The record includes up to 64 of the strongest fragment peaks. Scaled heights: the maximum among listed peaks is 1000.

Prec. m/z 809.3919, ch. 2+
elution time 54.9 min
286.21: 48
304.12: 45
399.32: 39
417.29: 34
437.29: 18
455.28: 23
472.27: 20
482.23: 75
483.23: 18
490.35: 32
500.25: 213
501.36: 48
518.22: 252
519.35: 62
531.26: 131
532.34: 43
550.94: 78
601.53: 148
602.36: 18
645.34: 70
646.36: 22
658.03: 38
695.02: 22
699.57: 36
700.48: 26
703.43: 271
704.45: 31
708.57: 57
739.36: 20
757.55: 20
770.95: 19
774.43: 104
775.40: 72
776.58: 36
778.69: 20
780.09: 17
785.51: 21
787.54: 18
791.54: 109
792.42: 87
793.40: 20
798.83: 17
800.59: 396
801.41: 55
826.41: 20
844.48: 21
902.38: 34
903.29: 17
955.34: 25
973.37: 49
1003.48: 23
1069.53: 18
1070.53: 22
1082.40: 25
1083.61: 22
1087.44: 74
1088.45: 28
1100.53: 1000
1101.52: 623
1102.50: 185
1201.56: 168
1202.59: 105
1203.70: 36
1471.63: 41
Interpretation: SDTLTPTQENPC(pam)LK - more likely than not
Peak identities: 286.21 = b3-H2O+, 304.12 = b3+, 490.35 = a5+, 500.25 = b5-H2O+, 501.36 = b5-H2O+ isotope, 518.22 = b5+, 519.35 = b5+ isotope, 531.26 = y4+, 532.34 = y4+ isotope, 550.94 = y9++, 601.53 = y10++, 645.34 = y5+, 646.36 = y5+ isotope, 658.03 = y11++, 708.57 = y12++, 774.43 = y6+, 800.59 = precursor-H2O++, 826.41 = b8-H2O+, 844.48 = b8+, 902.38 = y7+, 903.29 = y7+ isotope, 955.34 = b9-H2O+, 973.37 = b9+, 1003.48 = y8+, 1069.53 = b10-H2O+, 1070.53 = b10-NH3+, 1087.44 = b10+, 1088.45 = b10+ isotope, 1100.53 = y9+, 1101.52 = y9+ isotope, 1201.56 = y10+, 1202.59 = y10+ isotope, 1471.63 = b13+

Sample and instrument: The analysed material came from Magallana gigas. The sample: material: gill mitochondria; extract: phosphoprotein-enriched mitochondrial proteins. For digestion, trypsin was used. Fragment ions were generated by CID. Low-resolution MS/MS; allow 0.5 m/z on fragment masses.